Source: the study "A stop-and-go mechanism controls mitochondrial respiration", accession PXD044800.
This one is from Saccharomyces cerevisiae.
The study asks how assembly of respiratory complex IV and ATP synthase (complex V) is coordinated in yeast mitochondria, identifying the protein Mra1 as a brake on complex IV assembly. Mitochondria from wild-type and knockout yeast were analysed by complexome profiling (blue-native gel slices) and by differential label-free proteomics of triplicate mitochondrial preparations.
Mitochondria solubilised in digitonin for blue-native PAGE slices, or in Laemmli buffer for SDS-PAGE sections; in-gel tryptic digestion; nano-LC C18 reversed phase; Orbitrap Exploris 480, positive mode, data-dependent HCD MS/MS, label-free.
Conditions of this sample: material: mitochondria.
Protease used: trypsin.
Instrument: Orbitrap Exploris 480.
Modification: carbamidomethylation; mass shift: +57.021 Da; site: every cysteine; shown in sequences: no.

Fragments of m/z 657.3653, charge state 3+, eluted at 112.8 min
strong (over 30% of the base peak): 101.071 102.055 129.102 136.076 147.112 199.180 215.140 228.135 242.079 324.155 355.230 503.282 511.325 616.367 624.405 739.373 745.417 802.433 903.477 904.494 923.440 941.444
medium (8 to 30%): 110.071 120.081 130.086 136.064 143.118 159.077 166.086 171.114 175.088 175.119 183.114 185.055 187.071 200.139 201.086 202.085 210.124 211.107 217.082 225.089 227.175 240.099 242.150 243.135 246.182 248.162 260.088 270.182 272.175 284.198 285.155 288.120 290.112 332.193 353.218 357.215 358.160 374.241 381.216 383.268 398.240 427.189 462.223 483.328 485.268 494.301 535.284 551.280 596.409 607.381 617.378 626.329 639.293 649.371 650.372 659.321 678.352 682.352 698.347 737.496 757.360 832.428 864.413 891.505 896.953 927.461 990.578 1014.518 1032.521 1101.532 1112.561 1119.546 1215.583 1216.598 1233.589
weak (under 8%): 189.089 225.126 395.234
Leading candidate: ILQVGIINSETGEIEQVK 0.99
Formula: C86H148N22O30 | Calculated monoisotopic mass: 1969.0732 Da | Error: +0.5 ppm | Cleavages seen: 15 of 17 | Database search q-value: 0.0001 | Order taken from the database: V4-G5
Peak identities: 147.11 [y1], 246.18 [y2], 374.24 [y3], 503.28 [y4], 616.37 [y5], 745.42 [y6], 802.43 [y7], 903.48 [y8], 1032.52 [y9], 1119.55 [y10], 1233.59 [y11], 227.18 [b2], 355.23 [b3], 511.33 [b5], 624.41 [b6], 737.50 [b7], 129.10 [y1-H2O], 130.09 [y1-NH3], 357.22 [y3-NH3], 485.27 [y4-H2O], 243.14 [y4-H2O^2+], 1014.52 [y9-H2O], 1101.53 [y10-H2O], 551.28 [y10-H2O^2+], 1215.58 [y11-H2O], 494.30 [b5-NH3], 607.38 [b6-NH3], 199.18 [a2], 483.33 [a5], 596.41 [a6], 143.12 [internal GI-CO], 159.08 [internal TG], 171.11 [internal GI], 187.07 [internal GE], 200.14 [internal QV-CO], 217.08 [internal SE], 228.14 [internal QV], 242.15 [internal LQ], 270.18 [internal VGI], 284.20 [internal GII], 285.16 [internal QVG], 288.12 [internal ETG], 383.27 [internal VGII], 398.24 [internal LQVG], 101.07 [Imm-Q], 102.06 [Imm-E]